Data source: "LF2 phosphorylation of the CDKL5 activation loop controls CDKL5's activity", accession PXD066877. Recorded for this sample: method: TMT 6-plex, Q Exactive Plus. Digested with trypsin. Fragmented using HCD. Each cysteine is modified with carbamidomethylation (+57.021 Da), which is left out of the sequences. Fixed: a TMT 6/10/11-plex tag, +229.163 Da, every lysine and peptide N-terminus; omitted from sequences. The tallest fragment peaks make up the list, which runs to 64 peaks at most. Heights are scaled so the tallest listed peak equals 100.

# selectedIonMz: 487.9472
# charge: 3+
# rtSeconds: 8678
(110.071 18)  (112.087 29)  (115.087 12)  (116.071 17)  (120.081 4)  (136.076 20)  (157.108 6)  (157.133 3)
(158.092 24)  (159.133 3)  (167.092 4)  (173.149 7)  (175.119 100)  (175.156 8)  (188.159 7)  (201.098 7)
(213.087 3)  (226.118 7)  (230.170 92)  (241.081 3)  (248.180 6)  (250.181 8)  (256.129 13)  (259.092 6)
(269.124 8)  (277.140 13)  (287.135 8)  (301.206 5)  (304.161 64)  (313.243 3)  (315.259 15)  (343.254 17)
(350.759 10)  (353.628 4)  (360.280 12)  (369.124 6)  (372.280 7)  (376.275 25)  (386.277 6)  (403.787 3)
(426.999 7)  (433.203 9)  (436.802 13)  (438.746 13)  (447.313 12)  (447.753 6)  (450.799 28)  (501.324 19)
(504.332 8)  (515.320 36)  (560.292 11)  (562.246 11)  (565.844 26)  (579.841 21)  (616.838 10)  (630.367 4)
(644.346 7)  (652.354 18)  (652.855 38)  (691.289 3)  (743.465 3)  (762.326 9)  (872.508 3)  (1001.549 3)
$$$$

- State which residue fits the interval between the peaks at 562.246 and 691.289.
  That is a gap of 129.043, so it matches glutamate (E) (residue mass 129.043).

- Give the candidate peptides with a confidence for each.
    IKAEEEER (confidence 99%)

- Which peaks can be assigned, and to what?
    175.119 y1
  304.161 y2
  433.203 y3
  562.246 y4
  691.289 y5
  762.326 y6
  560.292 y7++
  343.254 b1
  350.759 b2++
  386.277 b3++
  450.799 b4++
  515.320 b5++
  579.841 b6++
  157.108 y1-H2O
  158.092 y1-NH3
  287.135 y2-NH3
  315.259 a1
  112.087 R-NH3 immonium
  230.170 intact tag

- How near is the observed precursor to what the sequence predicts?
  Expected m/z 487.9486; deviation -2.9 ppm.